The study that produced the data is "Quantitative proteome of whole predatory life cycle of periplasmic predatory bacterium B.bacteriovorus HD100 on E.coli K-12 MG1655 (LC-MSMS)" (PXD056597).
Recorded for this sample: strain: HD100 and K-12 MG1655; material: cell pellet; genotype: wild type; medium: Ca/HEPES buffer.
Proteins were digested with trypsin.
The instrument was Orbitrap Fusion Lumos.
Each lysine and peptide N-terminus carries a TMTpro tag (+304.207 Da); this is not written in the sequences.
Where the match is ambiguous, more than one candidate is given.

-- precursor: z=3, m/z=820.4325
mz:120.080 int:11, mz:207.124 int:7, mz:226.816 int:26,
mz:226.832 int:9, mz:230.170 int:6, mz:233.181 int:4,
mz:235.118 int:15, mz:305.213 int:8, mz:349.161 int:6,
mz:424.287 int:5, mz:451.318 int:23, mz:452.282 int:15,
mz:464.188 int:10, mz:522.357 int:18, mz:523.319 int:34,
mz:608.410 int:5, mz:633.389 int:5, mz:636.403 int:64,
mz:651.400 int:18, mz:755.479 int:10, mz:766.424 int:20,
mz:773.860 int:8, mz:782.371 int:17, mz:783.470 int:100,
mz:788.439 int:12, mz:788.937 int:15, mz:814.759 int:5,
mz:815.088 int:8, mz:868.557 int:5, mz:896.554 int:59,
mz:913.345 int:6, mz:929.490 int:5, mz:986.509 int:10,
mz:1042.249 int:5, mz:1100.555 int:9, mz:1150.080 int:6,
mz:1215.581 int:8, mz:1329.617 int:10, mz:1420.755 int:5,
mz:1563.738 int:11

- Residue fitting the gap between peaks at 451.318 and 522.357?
  Here the gap is 71.039, a match for alanine (A) with its residue mass of 71.037.

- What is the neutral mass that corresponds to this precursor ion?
  2458.276 Da, the result of (m/z minus 1.00728) times 3.

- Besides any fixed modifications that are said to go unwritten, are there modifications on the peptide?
  Nope.

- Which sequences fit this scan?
  FAIFIPHNDNGYDEAK
Estimated confidence: 99%

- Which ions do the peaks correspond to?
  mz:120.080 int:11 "imm F", mz:207.124 int:7 "int. PH-CO", mz:226.816 int:26 "?",
mz:226.832 int:9 "?", mz:230.170 int:6 "?", mz:233.181 int:4 "?",
mz:235.118 int:15 "int. PH", mz:305.213 int:8 "intact tag", mz:349.161 int:6 "int. PHN",
mz:424.287 int:5 "a1", mz:451.318 int:23 "y1", mz:452.282 int:15 "b1",
mz:464.188 int:10 "int. PHND", mz:522.357 int:18 "y2", mz:523.319 int:34 "b2",
mz:608.410 int:5 "a3", mz:633.389 int:5 "y3-H2O", mz:636.403 int:64 "b3",
mz:651.400 int:18 "y3", mz:755.479 int:10 "a4", mz:766.424 int:20 "y4",
mz:773.860 int:8 "y11-NH3++", mz:782.371 int:17 "y11++", mz:783.470 int:100 "b4",
mz:788.439 int:12 "?", mz:788.937 int:15 "?", mz:814.759 int:5 "parent-NH3+++",
mz:815.088 int:8 "parent-NH3+++ 13C", mz:868.557 int:5 "a5", mz:896.554 int:59 "b5",
mz:913.345 int:6 "?", mz:929.490 int:5 "y5", mz:986.509 int:10 "y6",
mz:1042.249 int:5 "?", mz:1100.555 int:9 "y7", mz:1150.080 int:6 "?",
mz:1215.581 int:8 "y8", mz:1329.617 int:10 "y9", mz:1420.755 int:5 "?",
mz:1563.738 int:11 "y11"

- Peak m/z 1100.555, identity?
  The peak at m/z 1100.555 is the ion y7, which here means the last 7 residues (NGYDEAK), charge 1+.

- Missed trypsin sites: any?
  Zero missed sites.

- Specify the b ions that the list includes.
  b1, b2, b3, b4 and b5.